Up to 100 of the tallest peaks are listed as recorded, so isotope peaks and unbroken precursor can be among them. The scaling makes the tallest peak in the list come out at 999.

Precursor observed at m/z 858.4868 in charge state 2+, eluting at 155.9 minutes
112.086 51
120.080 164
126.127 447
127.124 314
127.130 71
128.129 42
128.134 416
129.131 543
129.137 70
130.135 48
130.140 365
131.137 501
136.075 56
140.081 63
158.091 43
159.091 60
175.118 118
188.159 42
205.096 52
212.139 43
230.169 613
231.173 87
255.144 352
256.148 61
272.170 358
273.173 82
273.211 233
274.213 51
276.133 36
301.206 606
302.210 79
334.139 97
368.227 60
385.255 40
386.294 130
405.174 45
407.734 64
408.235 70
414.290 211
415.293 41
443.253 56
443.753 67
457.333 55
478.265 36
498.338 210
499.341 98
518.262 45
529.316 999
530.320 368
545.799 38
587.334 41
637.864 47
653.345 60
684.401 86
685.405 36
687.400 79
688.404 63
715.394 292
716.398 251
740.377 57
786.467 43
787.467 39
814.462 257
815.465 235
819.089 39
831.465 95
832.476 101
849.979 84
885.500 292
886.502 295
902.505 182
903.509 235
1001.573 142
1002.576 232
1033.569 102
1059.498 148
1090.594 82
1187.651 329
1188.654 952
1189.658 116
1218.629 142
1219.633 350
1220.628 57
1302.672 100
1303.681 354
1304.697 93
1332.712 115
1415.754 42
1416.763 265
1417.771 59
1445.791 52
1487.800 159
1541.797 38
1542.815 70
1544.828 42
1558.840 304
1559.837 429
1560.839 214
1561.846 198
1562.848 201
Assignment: (tmt)-AIDWVAFGEIIPR (confidence 0.99)
Chemical formula: C79[13C]4H127N18[15N]O20 | Calculated mass: 1714.9609 Da | Precursor mass error: -1.1 ppm | Intensity explained: 66% | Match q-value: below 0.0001 | Source protein: ATP synthase subunit d, mitochondrial (ATP5PD, A0ABI8AKQ6) | Location: 10-22 | Taxon: Felis catus | Measured neutral mass: 1714.959 Da | Order not fixed by the main ion series: G8-E9
Fragment annotation:
* 175.118 = y1
* 272.170 = y2
* 385.255 = y3
* 498.338 = y4
* 684.401 = y6
* 831.465 = y7
* 902.505 = y8
* 1001.573 = y9
* 1187.651 = y10
* 1302.672 = y11
* 1415.754 = y12
* 301.206 = b1
* 414.290 = b2
* 529.316 = b3
* 715.394 = b4
* 814.462 = b5
* 885.500 = b6
* 1218.629 = b9
* 158.091 = y1-NH3
* 255.144 = y2-NH3
* 368.227 = y3-NH3
* 273.211 = a1
* 386.294 = a2
* 687.400 = a4
* 786.467 = a5
* 205.096 = int(FG)
* 276.133 = int(AFG)
* 334.139 = int(FGE)
* 405.174 = int(AFGE)
* 112.086 = imm. R-NH3
* 120.080 = imm. F
* 159.091 = imm. W
* 230.169 = cleaved tag
* 126.127 = tag reporter
* 127.124 = tag reporter
* 127.130 = tag reporter
* 128.129 = tag reporter
* 128.134 = tag reporter
* 129.131 = tag reporter
* 129.137 = tag reporter
* 130.135 = tag reporter
* 130.140 = tag reporter
* 131.137 = tag reporter
* 231.173 = cleaved tag M+1
* 256.148 = y2-NH3 M+1
* 273.173 = y2 M+1
* 274.213 = a1 M+1
* 302.210 = b1 M+1
* 415.293 = b2 M+1
* 499.341 = y4 M+1
* 530.320 = b3 M+1
* 685.405 = y6 M+1
* 688.404 = a4 M+1
* 716.398 = b4 M+1
* 787.467 = a5 M+1
* 815.465 = b5 M+1
* 832.476 = y7 M+1
* 886.502 = b6 M+1

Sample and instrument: Organism: Felis catus. Recorded for this sample: material: kidney cortex. Digested with trypsin. Data acquired on Orbitrap Fusion Lumos.